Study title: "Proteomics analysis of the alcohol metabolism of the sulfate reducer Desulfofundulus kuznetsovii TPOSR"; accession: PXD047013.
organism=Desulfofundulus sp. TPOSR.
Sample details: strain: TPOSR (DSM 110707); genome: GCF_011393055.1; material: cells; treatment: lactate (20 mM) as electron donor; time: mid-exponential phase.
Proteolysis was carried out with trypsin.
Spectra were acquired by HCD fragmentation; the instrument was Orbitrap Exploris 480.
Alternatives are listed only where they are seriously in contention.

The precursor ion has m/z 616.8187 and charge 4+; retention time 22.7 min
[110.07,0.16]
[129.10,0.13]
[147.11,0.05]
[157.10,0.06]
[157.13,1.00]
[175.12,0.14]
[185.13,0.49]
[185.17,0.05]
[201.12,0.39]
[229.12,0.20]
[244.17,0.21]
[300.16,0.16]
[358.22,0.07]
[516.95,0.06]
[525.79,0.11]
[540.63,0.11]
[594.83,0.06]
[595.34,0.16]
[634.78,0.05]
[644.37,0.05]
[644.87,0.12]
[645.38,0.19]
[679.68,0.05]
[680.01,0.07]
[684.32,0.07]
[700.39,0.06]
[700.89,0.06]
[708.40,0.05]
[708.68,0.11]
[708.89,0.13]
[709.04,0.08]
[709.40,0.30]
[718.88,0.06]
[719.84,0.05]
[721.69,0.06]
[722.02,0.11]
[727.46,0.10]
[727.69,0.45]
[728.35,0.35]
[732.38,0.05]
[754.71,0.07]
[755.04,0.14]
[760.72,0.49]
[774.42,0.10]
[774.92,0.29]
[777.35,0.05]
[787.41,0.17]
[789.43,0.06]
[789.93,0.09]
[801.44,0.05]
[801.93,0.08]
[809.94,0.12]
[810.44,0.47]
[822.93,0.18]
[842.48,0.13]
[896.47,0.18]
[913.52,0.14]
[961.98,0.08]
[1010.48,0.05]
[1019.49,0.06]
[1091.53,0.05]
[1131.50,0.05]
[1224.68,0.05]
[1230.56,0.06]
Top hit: AIVGSNMFAHESGIHADGALKNPK (very strong, 99%)
Error: +5.2 ppm
Share of listed intensity explained: 47%
Cleavages seen: 16 of 23
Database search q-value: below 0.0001
Observed mass: 2463.246 Da
Marked peaks:
147.11	y1
244.17	y2
358.22	y3
727.46	y7
842.48	y8
913.52	y9
525.79	y10++
718.88	y14++
787.41	y15++
822.93	y16++
896.47	y17++
961.98	y18++
679.68	y19+++
708.68	y20+++
727.69	y21+++
760.72	y22+++
185.13	b2
129.10	y1-H2O
1010.48	b10-H2O
157.13	a2
157.10	internal VG
110.07	imm(H)